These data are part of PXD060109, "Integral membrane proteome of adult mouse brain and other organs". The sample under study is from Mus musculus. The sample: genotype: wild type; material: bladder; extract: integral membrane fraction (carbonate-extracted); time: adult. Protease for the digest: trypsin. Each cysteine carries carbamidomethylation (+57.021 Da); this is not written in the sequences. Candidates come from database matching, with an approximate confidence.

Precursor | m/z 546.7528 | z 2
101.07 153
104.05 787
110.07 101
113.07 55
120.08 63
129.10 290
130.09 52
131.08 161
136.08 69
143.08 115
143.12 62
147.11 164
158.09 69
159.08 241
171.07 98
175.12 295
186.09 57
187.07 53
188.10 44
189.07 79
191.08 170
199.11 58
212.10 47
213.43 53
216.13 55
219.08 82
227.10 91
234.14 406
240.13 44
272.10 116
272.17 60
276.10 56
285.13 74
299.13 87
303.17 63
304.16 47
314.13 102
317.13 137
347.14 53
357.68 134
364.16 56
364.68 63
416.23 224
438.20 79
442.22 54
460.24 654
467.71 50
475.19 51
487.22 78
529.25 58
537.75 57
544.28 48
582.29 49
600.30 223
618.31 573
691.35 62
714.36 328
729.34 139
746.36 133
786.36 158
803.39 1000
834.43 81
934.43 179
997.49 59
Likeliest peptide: ASMGQASPESK 99%
Formula: C43H73N13O18S
Mass error: -0.6 ppm
Share of listed intensity explained: 72%
Cleavages seen: 7 of 10
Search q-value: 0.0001
Stretches of unproven order: A1-S2, A6-S7, P8-E9
What each peak is: 803.39 is y8 | 104.05 is Imm-M | 460.24 is y4 | 618.31 is y6 | 234.14 is y2 | 129.10 is y1-H2O | 159.08 is b2 | 600.30 is y6-H2O | 934.43 is y9 | 191.08 is internal SM-CO | 147.11 is y1 | 131.08 is a2 | 786.36 is y8-NH3 | 101.07 is Imm-Q | 729.34 is y7-NH3 | 317.13 is internal MGQ | 746.36 is y7 | 272.10 is b3-H2O | 314.13 is internal SPE | 227.10 is internal PE | 219.08 is internal SM | 189.07 is internal MG | 158.09 is internal GQ-CO | 364.68 is y7-H2O²⁺ | 199.11 is internal PE-CO | 529.25 is y5-H2O | 537.75 is prec-H2O²⁺ | 186.09 is internal GQ | 276.10 is internal SMG | 216.13 is y2-H2O | 442.22 is y4-H2O | 347.14 is b4 | 130.09 is y1-NH3 | 475.19 is b5 | 467.71 is y9²⁺